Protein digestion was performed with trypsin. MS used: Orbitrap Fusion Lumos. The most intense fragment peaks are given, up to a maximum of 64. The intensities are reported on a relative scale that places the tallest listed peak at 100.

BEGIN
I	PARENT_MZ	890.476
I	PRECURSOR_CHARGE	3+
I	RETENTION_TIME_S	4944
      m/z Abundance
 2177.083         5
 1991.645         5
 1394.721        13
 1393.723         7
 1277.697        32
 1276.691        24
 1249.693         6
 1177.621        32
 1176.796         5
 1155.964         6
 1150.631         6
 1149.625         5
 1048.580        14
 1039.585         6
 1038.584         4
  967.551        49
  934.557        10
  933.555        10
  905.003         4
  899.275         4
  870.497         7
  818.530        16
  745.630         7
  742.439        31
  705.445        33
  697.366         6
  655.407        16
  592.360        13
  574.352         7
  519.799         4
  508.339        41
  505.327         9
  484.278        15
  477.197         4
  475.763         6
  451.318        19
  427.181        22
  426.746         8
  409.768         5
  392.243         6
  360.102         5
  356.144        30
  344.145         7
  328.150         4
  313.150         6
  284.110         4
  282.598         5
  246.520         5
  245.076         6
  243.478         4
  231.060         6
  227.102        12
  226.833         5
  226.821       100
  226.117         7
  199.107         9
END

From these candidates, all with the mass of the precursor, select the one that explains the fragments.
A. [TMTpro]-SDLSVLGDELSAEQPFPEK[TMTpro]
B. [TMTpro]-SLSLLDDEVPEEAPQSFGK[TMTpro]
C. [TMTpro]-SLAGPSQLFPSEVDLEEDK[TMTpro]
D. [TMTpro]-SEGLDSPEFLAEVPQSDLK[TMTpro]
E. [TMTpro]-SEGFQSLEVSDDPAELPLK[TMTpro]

Answer: B

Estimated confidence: 0.99
Ion assignments: 199.107 -> internal-PE-CO; 226.117 -> internal-PQ; 227.102 -> internal-PE; 231.060 -> internal-DD; 245.076 -> internal-DE; 313.150 -> internal-PQS; 344.145 -> internal-LDD; 356.144 -> internal-PEE; 360.102 -> internal-DDE; 392.243 -> b1; 426.746 -> y5-H2O^2; 427.181 -> internal-PEEA; 451.318 -> y1; 475.763 -> y6-NH3^2; 484.278 -> y6^2; 505.327 -> b2; 508.339 -> y2; 519.799 -> y7^2; 574.352 -> b3-H2O; 592.360 -> b3; 655.407 -> y3; 697.366 -> y10^2; 705.445 -> b4; 742.439 -> y4; 818.530 -> b5; 870.497 -> y5; 933.555 -> b6; 934.557 -> b6 isotope; 967.551 -> y6; 1038.584 -> y7; 1048.580 -> b7; 1149.625 -> y8-H2O; 1150.631 -> y8-H2O isotope; 1177.621 -> b8; 1276.691 -> b9; 1277.697 -> b9 isotope; 1393.723 -> y10